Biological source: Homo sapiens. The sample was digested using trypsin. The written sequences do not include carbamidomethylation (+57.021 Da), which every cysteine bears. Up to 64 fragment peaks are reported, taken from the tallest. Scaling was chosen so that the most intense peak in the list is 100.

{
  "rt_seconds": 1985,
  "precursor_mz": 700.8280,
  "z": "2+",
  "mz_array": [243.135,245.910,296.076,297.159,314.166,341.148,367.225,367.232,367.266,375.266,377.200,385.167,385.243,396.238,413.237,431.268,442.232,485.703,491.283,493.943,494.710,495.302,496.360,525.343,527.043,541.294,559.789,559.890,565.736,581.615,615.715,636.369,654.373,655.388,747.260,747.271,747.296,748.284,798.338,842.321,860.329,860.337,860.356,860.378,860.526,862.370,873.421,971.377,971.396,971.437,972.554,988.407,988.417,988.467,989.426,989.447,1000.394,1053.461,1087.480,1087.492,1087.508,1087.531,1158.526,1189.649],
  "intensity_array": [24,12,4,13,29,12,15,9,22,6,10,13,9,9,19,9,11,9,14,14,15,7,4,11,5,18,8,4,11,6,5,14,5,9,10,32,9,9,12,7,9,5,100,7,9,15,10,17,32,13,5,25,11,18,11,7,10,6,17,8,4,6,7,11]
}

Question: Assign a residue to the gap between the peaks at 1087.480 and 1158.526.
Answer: Difference 71.046, in line with alanine (A) (residue mass 71.037).

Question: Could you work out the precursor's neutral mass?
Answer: 1399.641 Da, from (m/z − 1.00728) × 2.

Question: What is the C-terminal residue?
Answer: That is arginine (R).

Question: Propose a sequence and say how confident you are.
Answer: ELAVQIY[+79.9663]EEAR (almost certain, 99%)

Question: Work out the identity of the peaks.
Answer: y5 = 747.27 | y6 = 860.36 | y7 = 988.42 | y7++ = 494.71 | y8 = 1087.48 | y9 = 1158.53 | b2 = 243.14 | b3 = 314.17 | b4 = 413.24 | b5 = 541.29 | b6 = 654.37 | y7-NH3 = 971.40 | y7-H2O++ = 485.70 | b6-H2O = 636.37 | a4 = 385.24 | y7 isotope = 989.43

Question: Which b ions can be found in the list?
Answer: b2, b3, b4, b5 and b6.

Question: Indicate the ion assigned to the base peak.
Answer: The ion observed at m/z 860.356 is y6. It represents the last 6 residues (IYEEAR), charge 1+.

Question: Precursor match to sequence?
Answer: Calculation gives m/z 700.8265, hence an error of +2.1 ppm.